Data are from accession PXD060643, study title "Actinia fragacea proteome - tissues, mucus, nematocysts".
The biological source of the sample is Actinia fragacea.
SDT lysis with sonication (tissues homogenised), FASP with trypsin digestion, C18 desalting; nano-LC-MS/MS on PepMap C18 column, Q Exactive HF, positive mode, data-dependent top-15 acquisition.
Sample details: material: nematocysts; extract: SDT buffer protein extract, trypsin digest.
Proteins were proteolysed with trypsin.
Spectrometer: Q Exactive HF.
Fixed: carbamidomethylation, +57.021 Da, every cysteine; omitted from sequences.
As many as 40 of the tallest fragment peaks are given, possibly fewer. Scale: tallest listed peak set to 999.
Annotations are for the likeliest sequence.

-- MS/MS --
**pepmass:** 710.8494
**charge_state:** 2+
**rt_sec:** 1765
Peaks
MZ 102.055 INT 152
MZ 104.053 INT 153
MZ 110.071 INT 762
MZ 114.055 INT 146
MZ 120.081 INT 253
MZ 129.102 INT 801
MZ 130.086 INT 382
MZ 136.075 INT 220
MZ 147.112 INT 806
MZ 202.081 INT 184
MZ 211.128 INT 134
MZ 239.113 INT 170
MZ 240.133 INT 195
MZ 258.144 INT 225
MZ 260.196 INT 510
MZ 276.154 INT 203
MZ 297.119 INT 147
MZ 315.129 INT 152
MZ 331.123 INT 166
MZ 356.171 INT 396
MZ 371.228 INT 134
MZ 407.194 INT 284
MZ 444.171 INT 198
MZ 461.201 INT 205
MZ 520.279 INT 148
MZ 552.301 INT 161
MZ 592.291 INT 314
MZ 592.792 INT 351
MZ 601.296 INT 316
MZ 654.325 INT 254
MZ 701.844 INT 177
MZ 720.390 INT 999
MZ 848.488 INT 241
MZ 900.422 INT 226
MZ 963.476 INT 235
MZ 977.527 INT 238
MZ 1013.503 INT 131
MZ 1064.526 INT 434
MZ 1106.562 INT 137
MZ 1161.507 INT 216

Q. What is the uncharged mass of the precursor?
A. Result 1419.684 Da; calc: (m/z − 1.00728) × 2.

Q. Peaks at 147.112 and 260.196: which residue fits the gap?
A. With a residue mass of 113.084, leucine or isoleucine (L/I) matches the gap of 113.084.

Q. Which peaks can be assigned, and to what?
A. y1 147.112; y2 260.196; y4 552.301; y6 720.390; y7 848.488; y8 977.527; y9 1106.562; y11++ 654.325; b1 114.055; b3 315.129; b4 444.171; b10 1161.507; y1-H2O 129.102; y1-NH3 130.086; y3-H2O 371.228; b3-H2O 297.119; prec-H2O++ 701.844; int. SN 202.081; int. EK-H2O 240.133; int. EK 258.144; int. SNE 331.123; int. PAYE 461.201; imm. E 102.055; imm. Y 136.075

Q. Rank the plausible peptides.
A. (ac)-ASNEEKPAYELK 0.99